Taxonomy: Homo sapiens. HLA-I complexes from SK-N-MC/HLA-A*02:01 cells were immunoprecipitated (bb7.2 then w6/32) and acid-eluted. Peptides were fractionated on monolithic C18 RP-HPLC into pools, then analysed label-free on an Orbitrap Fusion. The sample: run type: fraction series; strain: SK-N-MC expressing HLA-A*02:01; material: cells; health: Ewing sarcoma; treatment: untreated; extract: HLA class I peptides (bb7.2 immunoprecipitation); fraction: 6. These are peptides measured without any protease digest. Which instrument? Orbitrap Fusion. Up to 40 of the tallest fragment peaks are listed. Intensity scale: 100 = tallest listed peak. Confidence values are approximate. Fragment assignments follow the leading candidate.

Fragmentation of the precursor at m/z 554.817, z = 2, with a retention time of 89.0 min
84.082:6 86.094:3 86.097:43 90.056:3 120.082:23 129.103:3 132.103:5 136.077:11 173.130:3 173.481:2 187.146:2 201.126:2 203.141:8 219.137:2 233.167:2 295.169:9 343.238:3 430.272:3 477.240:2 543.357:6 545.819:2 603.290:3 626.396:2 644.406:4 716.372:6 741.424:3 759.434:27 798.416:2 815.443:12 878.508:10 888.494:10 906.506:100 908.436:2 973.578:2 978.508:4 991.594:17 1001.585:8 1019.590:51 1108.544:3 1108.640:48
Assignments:
84.082: imm. K-NH3
86.097: imm. L/I
90.056: y_1
120.082: imm. F
173.130: int IS-CO
201.126: int IS
203.141: y_2
343.238: b_3
430.272: b_4
477.240: int LTDF
543.357: b_5
545.819: precursor-H2O++
626.396: b_6-H2O
644.406: b_6
741.424: b_7-H2O
759.434: b_7
878.508: a_8
888.494: b_8-H2O
906.506: b_8
991.594: a_9
1001.585: b_9-H2O
1019.590: b_9
1108.640: precursor
Likeliest peptide: KTISLTDFLA
Probability: 0.99
PTMs: none
Monoisotopic mass: 1107.6176 Da
Explained intensity: 84%
Protein: Eukaryotic translation initiation factor 4B (EIF4B, P23588)
Protein positions: 13-22
Organism: Homo sapiens
Neutral mass: 1107.619 Da
Residues the ladder does not order: K1-I3
Likely co-fragmented peptide: VLM(ox)ENIVYL, charge 2, m/z 555.30; its peaks: y_1 132.103, y_2 295.169, b_5 603.290, b_6 716.372, b_7 815.443, b_8 978.508